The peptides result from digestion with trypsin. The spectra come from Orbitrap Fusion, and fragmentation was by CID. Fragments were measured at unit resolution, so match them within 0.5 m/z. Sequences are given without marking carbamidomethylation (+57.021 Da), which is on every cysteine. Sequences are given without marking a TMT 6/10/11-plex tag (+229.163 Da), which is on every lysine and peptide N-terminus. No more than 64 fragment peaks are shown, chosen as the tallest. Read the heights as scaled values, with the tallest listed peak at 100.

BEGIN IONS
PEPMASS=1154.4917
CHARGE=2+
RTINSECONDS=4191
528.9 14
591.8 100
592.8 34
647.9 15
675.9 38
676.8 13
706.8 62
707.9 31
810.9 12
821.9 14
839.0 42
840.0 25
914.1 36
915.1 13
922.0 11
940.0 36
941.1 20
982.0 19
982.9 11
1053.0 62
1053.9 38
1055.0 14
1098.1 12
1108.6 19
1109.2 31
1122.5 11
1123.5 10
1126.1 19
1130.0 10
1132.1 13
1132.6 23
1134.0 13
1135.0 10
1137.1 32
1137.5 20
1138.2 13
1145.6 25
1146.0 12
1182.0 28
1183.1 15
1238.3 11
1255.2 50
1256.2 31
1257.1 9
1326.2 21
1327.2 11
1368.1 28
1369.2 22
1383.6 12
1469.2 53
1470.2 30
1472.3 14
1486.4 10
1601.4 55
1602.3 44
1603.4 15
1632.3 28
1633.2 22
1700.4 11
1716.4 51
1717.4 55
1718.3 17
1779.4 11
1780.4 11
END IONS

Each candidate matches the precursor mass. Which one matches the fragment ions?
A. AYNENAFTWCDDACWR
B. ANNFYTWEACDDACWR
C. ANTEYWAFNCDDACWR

Option: B; peptide: ANNFYTWEACDDACWR. Counting the matched b and y ions gives 8 for A, 20 for B and 8 for C.

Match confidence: secure
Fragment annotation:
591.8 y4
706.8 y5
821.9 y6
982.0 y7
1053.0 y8
1182.0 y9
1368.1 y10
1469.2 y11
1632.3 y12
1779.4 y13
528.9 b3
675.9 b4
839.0 b5
940.0 b6
1126.1 b7
1255.2 b8
1326.2 b9
1486.4 b10
1601.4 b11
1716.4 b12
922.0 b6-H2O
1109.2 b7-NH3
1238.3 b8-NH3
647.9 a4
1098.1 a7
592.8 y4 isotope
676.8 b4 isotope
707.9 y5 isotope
840.0 b5 isotope
941.1 b6 isotope
982.9 y7 isotope
1053.9 y8 isotope
1183.1 y9 isotope
1256.2 b8 isotope
1327.2 b9 isotope
1369.2 y10 isotope
1470.2 y11 isotope
1602.3 b11 isotope
1633.2 y12 isotope
1717.4 b12 isotope
1780.4 y13 isotope